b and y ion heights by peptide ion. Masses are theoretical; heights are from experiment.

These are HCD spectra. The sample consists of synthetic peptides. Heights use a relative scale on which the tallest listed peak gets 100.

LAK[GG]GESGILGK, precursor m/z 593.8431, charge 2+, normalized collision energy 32
147.113 ... 11 y1; 185.128 ... 12 b2; 204.134 ... 56 y2;
317.218 ... 41 y3; 427.266 ... 55 b3; 430.302 ... 3 y4;
484.288 ... 4 b4; 487.324 ... 8 y5; 501.783 ... 60 y9 2+;
537.301 ... 31 y10 2+; 574.356 ... 21 y6; 613.330 ... 3 b5;
700.362 ... 2 b6; 703.398 ... 10 y7; 757.384 ... 8 b7;
760.420 ... 100 y8; 870.468 ... 12 b8; 983.552 ... 4 b9;
1002.558 ... 21 y9; 1073.595 ... 9 y10

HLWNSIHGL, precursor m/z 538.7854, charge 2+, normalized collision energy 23
132.102 ... 5 y1; 189.123 ... 5 y2; 251.150 ... 83 b2;
326.182 ... 47 y3; 437.230 ... 9 b3; 444.727 ... 100 b7 2+;
473.238 ... 40 b8 2+; 638.305 ... 10 b5; 640.341 ... 11 y6;
751.389 ... 32 b6; 826.421 ... 90 y7; 939.505 ... 26 y8

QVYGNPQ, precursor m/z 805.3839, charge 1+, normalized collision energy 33
147.076 ... 8 y1; 228.134 ... 13 b2; 244.129 ... 100 y2;
358.172 ... 7 y3; 562.262 ... 9 b5; 578.257 ... 4 y5;
659.315 ... 4 b6

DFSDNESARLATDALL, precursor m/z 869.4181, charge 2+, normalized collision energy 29
132.102 ... 28 y1; 245.186 ... 100 y2; 263.103 ... 86 b2;
316.223 ... 7 y3; 350.135 ... 31 b3; 465.162 ... 10 b4;
511.712 ... 14 b9 2+; 568.254 ... 31 b10 2+; 579.205 ... 14 b5;
603.773 ... 45 b11 2+; 654.297 ... 21 b12 2+; 708.247 ... 21 b6;
711.810 ... 69 b13 2+; 747.329 ... 62 b14 2+; 872.520 ... 21 y8;
943.557 ... 14 y9; 1022.417 ... 41 b9; 1030.589 ... 45 y10;
1135.501 ... 31 b10; 1159.632 ... 14 y11; 1206.539 ... 55 b11;
1273.675 ... 14 y12; 1307.586 ... 17 b12; 1422.613 ... 38 b13;
1493.650 ... 31 b14

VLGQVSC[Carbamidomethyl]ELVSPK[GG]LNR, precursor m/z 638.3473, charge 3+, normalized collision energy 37
175.119 ... 14 y1; 213.160 ... 24 b2; 289.162 ... 5 y2;
371.222 ... 23 y5 2+; 398.240 ... 9 b4; 402.246 ... 10 y3;
414.738 ... 6 y6 2+; 497.308 ... 3 b5; 644.384 ... 8 y4;
741.437 ... 56 y5; 828.469 ... 100 y6; 873.413 ... 7 b8;
927.537 ... 54 y7; 1040.621 ... 22 y8; 1169.664 ... 14 y9;
1329.694 ... 9 y10; 1416.726 ... 17 y11; 1515.795 ... 5 y12

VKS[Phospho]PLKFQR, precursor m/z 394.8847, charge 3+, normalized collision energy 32
175.119 ... 26 y1; 225.627 ... 4 y3 2+; 228.171 ... 12 b2;
289.674 ... 8 y4 2+; 303.178 ... 22 y2; 346.216 ... 4 y5 2+;
394.742 ... 31 y6 2+; 395.169 ... 1 b3; 450.246 ... 100 y3;
478.242 ... 6 y7 2+; 542.289 ... 7 y8 2+; 578.341 ... 86 y4;
691.425 ... 21 y5; 788.478 ... 73 y6